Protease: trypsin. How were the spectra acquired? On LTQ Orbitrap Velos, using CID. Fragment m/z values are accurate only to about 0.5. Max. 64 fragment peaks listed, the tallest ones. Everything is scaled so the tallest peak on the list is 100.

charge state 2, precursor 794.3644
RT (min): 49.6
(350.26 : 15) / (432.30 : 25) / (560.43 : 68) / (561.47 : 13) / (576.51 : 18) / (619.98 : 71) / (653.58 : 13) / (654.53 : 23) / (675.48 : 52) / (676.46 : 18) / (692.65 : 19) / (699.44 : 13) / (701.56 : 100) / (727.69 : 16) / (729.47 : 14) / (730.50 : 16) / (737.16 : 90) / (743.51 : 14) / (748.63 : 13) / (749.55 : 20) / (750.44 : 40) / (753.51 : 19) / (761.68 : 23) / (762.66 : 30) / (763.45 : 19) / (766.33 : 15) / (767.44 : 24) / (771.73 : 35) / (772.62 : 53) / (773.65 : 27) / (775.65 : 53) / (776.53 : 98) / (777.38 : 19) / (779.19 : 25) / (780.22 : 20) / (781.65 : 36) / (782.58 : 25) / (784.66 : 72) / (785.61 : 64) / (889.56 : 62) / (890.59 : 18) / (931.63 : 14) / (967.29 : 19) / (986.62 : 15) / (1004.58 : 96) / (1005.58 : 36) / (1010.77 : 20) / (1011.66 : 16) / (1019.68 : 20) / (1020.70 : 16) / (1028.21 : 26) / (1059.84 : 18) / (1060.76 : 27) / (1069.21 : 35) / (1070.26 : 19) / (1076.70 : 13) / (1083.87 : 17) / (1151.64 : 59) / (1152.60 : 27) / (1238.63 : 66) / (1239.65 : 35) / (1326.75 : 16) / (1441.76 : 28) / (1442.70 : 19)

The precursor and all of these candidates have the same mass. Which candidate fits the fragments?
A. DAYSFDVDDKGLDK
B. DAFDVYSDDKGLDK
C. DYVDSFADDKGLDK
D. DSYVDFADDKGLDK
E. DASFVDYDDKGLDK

DAYSFDVDDKGLDK, labeled A.

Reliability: high, 99%
Ions assigned: 432.30 [y4] | 560.43 [y5] | 675.48 [y6] | 889.56 [y8] | 1004.58 [y9] | 1151.64 [y10] | 576.51 [y10^2+] | 1238.63 [y11] | 619.98 [y11^2+] | 701.56 [y12^2+] | 737.16 [y13^2+] | 350.26 [b3] | 699.44 [b6] | 1326.75 [b12] | 1441.76 [b13] | 561.47 [y5 M+1] | 676.46 [y6 M+1] | 890.59 [y8 M+1] | 1005.58 [y9 M+1] | 1152.60 [y10 M+1] | 1239.65 [y11 M+1] | 1442.70 [b13 M+1]